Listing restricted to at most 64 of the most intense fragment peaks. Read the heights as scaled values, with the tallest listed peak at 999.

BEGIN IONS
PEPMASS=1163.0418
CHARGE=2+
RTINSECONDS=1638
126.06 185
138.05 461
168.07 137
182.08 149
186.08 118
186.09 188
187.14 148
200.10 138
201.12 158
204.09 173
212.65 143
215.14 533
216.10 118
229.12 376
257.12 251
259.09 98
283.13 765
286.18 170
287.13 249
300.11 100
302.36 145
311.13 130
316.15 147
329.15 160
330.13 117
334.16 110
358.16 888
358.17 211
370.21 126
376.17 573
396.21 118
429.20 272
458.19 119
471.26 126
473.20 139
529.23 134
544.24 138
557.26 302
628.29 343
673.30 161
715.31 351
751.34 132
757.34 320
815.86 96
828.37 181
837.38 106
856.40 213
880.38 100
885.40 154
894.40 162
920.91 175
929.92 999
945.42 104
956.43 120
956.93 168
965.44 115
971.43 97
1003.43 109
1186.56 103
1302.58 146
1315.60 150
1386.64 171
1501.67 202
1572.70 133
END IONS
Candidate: VEEAQAEVDKSEADATNAAITY, near certain
Elemental formula: C97H153N25O41
Monoisotopic mass: 2324.0656 Da
Error: +1.5 ppm
Share of listed intensity explained: 72%
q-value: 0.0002
Cleavage: one end was not made by the enzyme
Residues the ladder does not order: V1-E2, K10-S11
Ion assignments: y1 (182.08); y2 (283.13); y3 (396.21); b2 (229.12); b3 (358.16); b4 (429.20); b5 (557.26); b6 (628.29); b7 (757.34); b8 (856.40); b9 (971.43); b11 (1186.56); b12 (1315.60); b13 (1386.64); b14 (1501.67); b14++ (751.34); b15 (1572.70); b16++ (837.38); b17++ (894.40); b18++ (929.92); b19++ (965.44); b16-H2O++ (828.37); b17-H2O++ (885.40); b18-H2O++ (920.91); b19-H2O++ (956.43); b19-NH3++ (956.93); a2 (201.12); internal NA (186.09); internal IT-CO (187.14); internal AQ (200.10); internal IT (215.14); internal TN (216.10); internal NAA (257.12); internal EE (259.09); internal AIT (286.18); internal ATN (287.13); internal EAQ-H2O (311.13); internal EAQ (329.15); internal EEA (330.13); internal ATNA (358.17); internal NAAI (370.21); internal EEAQ (458.19)

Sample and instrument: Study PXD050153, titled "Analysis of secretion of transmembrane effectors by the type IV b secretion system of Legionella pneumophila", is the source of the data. Species: Legionella pneumophila. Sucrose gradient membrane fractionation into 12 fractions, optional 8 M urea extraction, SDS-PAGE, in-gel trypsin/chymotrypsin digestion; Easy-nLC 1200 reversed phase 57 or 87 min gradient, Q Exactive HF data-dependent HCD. Enzyme: trypsin. The spectra were recorded with HCD fragmentation.